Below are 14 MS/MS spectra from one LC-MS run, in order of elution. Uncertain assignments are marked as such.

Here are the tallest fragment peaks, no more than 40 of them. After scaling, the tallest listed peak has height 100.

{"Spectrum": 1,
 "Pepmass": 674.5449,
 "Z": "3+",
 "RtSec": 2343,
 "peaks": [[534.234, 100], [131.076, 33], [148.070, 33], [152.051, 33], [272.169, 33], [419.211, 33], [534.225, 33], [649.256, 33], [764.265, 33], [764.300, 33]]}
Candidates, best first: {"S[Phospho]AGASYES[Phospho]DDDDDDM[Oxidation]PR": "20%", "S[Phospho]AGAS[Phospho]YESDDDDDDM[Oxidation]PR": "20%", "SAGAS[Phospho]YES[Phospho]DDDDDDM[Oxidation]PR": "20%", "S[Phospho]AGASY[Phospho]ESDDDDDDM[Oxidation]PR": "10%", "something else": "30%"}
Fragment assignments for the leading candidate: 272.17 y2 +PR | 419.21 y3 +M[Oxidation] | 534.23 y4 +D | 649.26 y5 +D | 764.30 y6 +D

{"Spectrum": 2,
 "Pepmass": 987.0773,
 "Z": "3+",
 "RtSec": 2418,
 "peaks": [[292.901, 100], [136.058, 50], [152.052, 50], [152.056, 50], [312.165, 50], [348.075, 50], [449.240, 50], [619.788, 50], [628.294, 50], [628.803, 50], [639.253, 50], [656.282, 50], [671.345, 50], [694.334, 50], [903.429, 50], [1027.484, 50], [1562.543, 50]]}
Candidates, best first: {"LPGSSSAAAGNNGNGAASTAS[Phospho]AGS[Phospho]M[Oxidation]SGTTGSGK": "30%", "LPGSSSAAAGNNGNGAAST[Phospho]AS[Phospho]AGSM[Oxidation]SGTTGSGK": "5%", "LPGSSSAAAGNNGNGAAST[Phospho]ASAGS[Phospho]M[Oxidation]SGTTGSGK": "5%", "LPGSSSAAAGNNGNGAAS[Phospho]TAS[Phospho]AGSM[Oxidation]SGTTGSGK": "5%", "something else": "55%"}
Fragment assignments for the leading candidate: 449.24 y5 | 694.33 y8 +SGT | 1562.54 y16 | 671.35 b8 | 1027.48 b12

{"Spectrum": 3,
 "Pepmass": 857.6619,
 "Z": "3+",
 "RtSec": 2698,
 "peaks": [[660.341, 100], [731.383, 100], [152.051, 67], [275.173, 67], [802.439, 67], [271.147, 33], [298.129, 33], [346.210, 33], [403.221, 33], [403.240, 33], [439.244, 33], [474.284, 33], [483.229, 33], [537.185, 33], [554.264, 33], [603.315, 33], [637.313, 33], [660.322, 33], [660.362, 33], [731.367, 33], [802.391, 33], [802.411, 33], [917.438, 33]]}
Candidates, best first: {"S[Phospho]IDGGAATES[Phospho]M[Oxidation]DGGDGGDAAGEAGAAGK": "55%", "S[Phospho]IDGGAAT[Phospho]ESM[Oxidation]DGGDGGDAAGEAGAAGK": "25%", "SIDGGAAT[Phospho]ES[Phospho]M[Oxidation]DGGDGGDAAGEAGAAGK": "5%"}
Organism: Chlamydomonas reinhardtii
Fragment assignments for the leading candidate: 275.17 y3 +AGK | 346.21 y4 +A | 603.32 y7 +EAG | 660.32 y8 +G | 731.37 y9 +A | 802.41 y10 +A | 917.44 y11 +D | 483.23 b6-98 | 554.26 b7-98

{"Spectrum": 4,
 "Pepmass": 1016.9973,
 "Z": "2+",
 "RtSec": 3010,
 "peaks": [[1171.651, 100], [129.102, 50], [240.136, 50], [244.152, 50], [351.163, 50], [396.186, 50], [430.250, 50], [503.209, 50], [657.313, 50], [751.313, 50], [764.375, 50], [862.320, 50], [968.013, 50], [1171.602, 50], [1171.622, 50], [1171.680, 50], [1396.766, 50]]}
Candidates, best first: {"[Gln->pyro-Glu]-QKS[Phospho]TEPQPSASATAAVATPK": "35%", "[Gln->pyro-Glu]-QKST[Phospho]EPQPSASATAAVATPK": "25%", "something else": "40%"}
Fragment assignments for the leading candidate: 1171.62 y13 | 1396.77 y15 +PQ | 240.14 b2 +[Gln->pyro-Glu]-QK | 862.32 b7 | 129.10 y1-18 | 751.31 b15-17^2 | 968.01 p-98^2

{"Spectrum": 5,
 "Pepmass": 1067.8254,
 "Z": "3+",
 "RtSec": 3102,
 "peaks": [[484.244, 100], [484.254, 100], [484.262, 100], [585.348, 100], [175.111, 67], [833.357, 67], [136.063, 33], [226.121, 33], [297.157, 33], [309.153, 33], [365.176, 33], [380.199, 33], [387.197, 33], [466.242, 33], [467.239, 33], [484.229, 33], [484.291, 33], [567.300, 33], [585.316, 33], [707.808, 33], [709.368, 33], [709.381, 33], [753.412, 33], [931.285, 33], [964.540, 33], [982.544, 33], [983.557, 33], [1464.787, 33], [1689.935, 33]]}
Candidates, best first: {"KGQVATPAAGTPAVGGTPQPGS[Phospho]EEGS[Phospho]PQPPDR": "55%", "KGQVATPAAGTPAVGGT[Phospho]PQPGSEEGS[Phospho]PQPPDR": "5%", "something else": "40%"}
Fragment assignments for the leading candidate: 387.20 y3 +PDR | 484.25 y4 +P | 709.37 y6 +PQ | 484.29 b5 | 982.54 b11 | 1464.79 b17 | 466.24 y4-18 | 297.16 b3-17 | 567.30 b13-17^2

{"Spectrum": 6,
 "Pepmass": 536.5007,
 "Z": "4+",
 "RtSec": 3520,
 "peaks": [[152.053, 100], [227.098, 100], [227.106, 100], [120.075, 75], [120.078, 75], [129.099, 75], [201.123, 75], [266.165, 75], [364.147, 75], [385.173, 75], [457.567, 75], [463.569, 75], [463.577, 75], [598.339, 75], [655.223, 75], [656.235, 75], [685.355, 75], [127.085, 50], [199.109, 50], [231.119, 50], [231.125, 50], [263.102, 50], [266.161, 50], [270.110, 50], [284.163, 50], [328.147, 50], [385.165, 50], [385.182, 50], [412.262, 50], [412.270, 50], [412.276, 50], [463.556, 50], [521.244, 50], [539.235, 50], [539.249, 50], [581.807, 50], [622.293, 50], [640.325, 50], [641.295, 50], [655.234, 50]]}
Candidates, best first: {"ATSSIDT[Phospho]PETFDLSADKHK": "20%", "AT[Phospho]SSIDTPETFDLSADKHK": "15%", "ATSS[Phospho]IDTPETFDLSADKHK": "10%", "ATS[Phospho]SIDTPETFDLSADKHK": "10%", "something else": "45%"}
Fragment assignments for the leading candidate: 412.27 y3 +KHK | 598.34 y5 +AD | 685.36 y6 +S | 266.16 y2-18 | 120.08 imm. F

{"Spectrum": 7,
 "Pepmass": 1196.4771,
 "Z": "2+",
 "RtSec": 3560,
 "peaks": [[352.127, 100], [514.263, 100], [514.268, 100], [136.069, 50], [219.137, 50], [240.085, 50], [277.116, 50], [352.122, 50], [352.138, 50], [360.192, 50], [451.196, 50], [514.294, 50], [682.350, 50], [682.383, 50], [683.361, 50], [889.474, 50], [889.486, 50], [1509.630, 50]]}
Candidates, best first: {"GM[Oxidation]FVYGDPGDS[Phospho]DDEEPAPGAGGR": "50%", "GM[Oxidation]FVY[Phospho]GDPGDSDDEEPAPGAGGR": "10%", "something else": "40%"}
Fragment assignments for the leading candidate: 360.19 y4 | 514.27 y6 +PG | 682.35 y8 +PA | 352.13 b3 +GM[Oxidation]F | 451.20 b4 +V

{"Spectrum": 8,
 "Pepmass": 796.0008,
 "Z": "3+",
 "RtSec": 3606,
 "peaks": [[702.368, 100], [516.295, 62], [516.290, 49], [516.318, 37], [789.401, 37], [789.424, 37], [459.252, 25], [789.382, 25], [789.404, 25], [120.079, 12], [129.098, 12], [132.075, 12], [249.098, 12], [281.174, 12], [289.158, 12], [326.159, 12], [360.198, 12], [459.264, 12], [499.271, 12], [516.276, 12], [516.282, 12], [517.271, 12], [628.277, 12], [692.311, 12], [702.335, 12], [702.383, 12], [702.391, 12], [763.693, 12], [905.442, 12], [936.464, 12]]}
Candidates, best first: {"LT[Phospho]GKHETSSM[Oxidation]S[Phospho]DFSWGVANR": "10%", "LTGKHETS[Phospho]SM[Oxidation]S[Phospho]DFSWGVANR": "10%", "LTGKHETSS[Phospho]M[Oxidation]S[Phospho]DFSWGVANR": "10%", "LT[Phospho]GKHETSS[Phospho]M[Oxidation]SDFSWGVANR": "10%", "something else": "60%"}
Fragment assignments for the leading candidate: 289.16 y2 +NR | 360.20 y3 +A | 459.26 y4 +V | 516.29 y5 +G | 702.37 y6 +W | 789.40 y7 +S | 936.46 y8 +F | 499.27 y5-17 | 120.08 imm. F

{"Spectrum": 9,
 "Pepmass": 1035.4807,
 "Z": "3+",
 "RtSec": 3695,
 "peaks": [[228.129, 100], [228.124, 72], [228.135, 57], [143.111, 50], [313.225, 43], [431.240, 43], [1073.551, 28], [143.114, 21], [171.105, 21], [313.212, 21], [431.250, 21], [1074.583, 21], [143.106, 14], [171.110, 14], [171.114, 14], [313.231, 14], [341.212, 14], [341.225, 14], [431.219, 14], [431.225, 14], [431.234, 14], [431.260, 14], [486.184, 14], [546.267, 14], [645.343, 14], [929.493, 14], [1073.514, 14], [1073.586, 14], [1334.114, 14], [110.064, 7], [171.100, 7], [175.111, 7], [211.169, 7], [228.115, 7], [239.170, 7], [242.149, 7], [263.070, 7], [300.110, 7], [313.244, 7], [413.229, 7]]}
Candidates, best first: {"AVGLPSDADM[Oxidation]GNS[Phospho]EVGHNALGSGQVVDQGAR": "45%", "AVGLPS[Phospho]DADM[Oxidation]GNSEVGHNALGSGQVVDQGAR": "35%", "AVGLPSDADM[Oxidation]GNSEVGHNALGS[Phospho]GQVVDQGAR": "10%"}
Fragment assignments for the leading candidate: 431.23 y4 | 546.27 y5 +D | 645.34 y6 +V | 929.49 y9 +GQV | 1073.55 y11 +GS | 171.11 b2 +AV | 228.14 b3 +G | 341.21 b4 +L | 413.23 y4-18 | 313.23 a4 | 486.18 int(PSDAD)

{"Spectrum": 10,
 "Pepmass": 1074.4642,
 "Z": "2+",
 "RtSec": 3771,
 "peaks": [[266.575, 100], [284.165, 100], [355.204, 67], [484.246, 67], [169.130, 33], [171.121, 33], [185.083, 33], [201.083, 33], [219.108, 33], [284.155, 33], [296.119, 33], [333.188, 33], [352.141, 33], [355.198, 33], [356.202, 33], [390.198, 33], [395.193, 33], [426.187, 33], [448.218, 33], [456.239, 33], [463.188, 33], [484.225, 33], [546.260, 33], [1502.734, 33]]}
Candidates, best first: {"SPVAEPFAM[Oxidation]DVESQSS[Phospho]DGAK": "60%", "SPVAEPFAM[Oxidation]DVESQS[Phospho]SDGAK": "15%", "SPVAEPFAM[Oxidation]DVES[Phospho]QSSDGAK": "15%"}
Organism: Chlamydomonas reinhardtii
Fragment assignments for the leading candidate: 390.20 y4 | 284.17 b3 +SPV | 355.20 b4 +A | 484.25 b5 +E | 546.26 y6-98

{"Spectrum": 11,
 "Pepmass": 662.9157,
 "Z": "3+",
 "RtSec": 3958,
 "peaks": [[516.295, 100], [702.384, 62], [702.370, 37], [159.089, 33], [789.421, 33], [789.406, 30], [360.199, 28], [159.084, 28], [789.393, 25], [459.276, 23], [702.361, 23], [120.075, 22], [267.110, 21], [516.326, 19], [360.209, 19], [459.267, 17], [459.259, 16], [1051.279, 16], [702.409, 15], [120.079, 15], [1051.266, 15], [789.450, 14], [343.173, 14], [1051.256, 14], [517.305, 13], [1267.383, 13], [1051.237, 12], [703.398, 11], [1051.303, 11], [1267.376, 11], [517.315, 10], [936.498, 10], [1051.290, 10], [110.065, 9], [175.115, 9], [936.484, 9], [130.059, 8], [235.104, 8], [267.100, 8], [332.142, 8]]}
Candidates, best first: {"HETS[Phospho]S[Phospho]M[Oxidation]SDFSWGVANR": "20%", "HETSS[Phospho]M[Oxidation]S[Phospho]DFSWGVANR": "15%", "HETS[Phospho]SM[Oxidation]S[Phospho]DFSWGVANR": "15%", "HET[Phospho]SS[Phospho]M[Oxidation]SDFSWGVANR": "15%", "something else": "35%"}
Fragment assignments for the leading candidate: 360.20 y3 +ANR | 459.27 y4 +V | 516.30 y5 +G | 702.37 y6 +W | 789.41 y7 +S | 936.48 y8 +F | 267.11 b2 +HE | 1051.26 b8 | 343.17 y3-17 | 120.08 imm. F | 159.09 imm. W

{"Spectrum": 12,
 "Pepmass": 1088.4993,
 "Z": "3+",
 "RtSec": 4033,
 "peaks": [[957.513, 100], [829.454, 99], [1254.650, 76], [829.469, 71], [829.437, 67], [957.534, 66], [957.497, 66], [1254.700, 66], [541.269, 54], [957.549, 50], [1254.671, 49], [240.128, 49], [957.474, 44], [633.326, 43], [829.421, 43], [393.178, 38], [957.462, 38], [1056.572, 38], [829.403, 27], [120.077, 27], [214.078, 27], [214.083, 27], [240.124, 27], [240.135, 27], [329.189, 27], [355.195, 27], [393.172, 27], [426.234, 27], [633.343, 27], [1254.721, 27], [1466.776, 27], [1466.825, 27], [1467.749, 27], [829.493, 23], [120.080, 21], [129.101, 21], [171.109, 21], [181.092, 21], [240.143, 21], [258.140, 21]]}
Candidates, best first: {"GTVAAEKTEY[Phospho]EDEFM[Oxidation]PDPTVGAPVSAADAAK": "40%", "GTVAAEKT[Phospho]EYEDEFM[Oxidation]PDPTVGAPVSAADAAK": "20%", "something else": "40%"}
Fragment assignments for the leading candidate: 633.33 y7 | 829.44 y9 +PV | 957.50 y11 +GA | 1056.57 y12 +V | 1254.67 y14 +PT | 1466.78 y16 +PD | 258.14 b3 +GTV | 129.10 y1-18 | 240.14 b3-18 | 426.23 int(PTVGA) | 120.08 imm. F

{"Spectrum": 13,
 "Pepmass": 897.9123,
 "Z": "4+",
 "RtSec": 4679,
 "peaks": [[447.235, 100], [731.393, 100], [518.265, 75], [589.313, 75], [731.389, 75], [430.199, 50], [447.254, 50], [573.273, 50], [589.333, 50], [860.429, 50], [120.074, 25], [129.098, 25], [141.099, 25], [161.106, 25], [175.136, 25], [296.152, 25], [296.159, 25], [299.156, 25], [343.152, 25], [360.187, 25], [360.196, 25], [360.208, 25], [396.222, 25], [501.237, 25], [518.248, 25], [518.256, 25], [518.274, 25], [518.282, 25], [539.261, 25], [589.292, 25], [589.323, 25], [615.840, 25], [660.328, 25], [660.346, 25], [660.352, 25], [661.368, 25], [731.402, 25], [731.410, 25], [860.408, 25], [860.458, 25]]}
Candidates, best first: {"EAPPT[Phospho]PERPLAALS[Phospho]YASSDDEEELEAAAASGQR": "15%", "EAPPT[Phospho]PERPLAALSYAS[Phospho]SDDEEELEAAAASGQR": "15%", "EAPPT[Phospho]PERPLAALSYASS[Phospho]DDEEELEAAAASGQR": "10%", "EAPPT[Phospho]PERPLAALSY[Phospho]ASSDDEEELEAAAASGQR": "10%", "something else": "50%"}
Fragment assignments for the leading candidate: 360.20 y3 +GQR | 447.24 y4 +S | 518.27 y5 +A | 589.31 y6 +A | 660.35 y7 +A | 731.39 y8 +A | 860.43 y9 +E | 430.20 y4-17 | 501.24 y5-17

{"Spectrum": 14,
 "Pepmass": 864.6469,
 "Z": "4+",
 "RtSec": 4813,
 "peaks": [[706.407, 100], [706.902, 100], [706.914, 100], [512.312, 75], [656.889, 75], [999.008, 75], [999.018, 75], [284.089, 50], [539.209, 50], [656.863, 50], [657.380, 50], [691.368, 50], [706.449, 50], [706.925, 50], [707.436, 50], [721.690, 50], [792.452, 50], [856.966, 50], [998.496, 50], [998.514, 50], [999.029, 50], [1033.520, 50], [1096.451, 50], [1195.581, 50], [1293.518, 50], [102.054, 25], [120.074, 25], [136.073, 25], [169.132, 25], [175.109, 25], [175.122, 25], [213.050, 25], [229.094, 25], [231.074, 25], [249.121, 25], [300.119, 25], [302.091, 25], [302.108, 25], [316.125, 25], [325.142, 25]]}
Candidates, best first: {"VPMS[Phospho]PVGSDDEVPS[Phospho]DAEGDVPVVGIRPSGGAFR": "35%", "VPMS[Phospho]PVGS[Phospho]DDEVPSDAEGDVPVVGIRPSGGAFR": "10%", "VPMSPVGS[Phospho]DDEVPS[Phospho]DAEGDVPVVGIRPSGGAFR": "10%", "something else": "45%"}
Fragment assignments for the leading candidate: 175.12 y1 +R | 691.37 y7 | 656.89 y13^2 | 706.41 y14^2 +V | 792.45 y16^2 +GD | 856.97 y17^2 +E | 1033.52 y20^2 +S[Phospho]DA | 721.69 y21^3 +P | 1293.52 b12 | 1096.45 b11-98 | 169.13 a2 | 706.91 y14^2 isotope

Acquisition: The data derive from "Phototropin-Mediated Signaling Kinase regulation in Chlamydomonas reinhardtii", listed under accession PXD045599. The sample originates from Chlamydomonas reinhardtii. Phosphoproteomics of Chlamydomonas reinhardtii wild type and phototropin mutant cells to find kinases in the phototropin signaling pathway. Cells were dark acclimated and then exposed to blue light. Proteolysis was carried out with trypsin. Instrument used: TripleTOF 5600.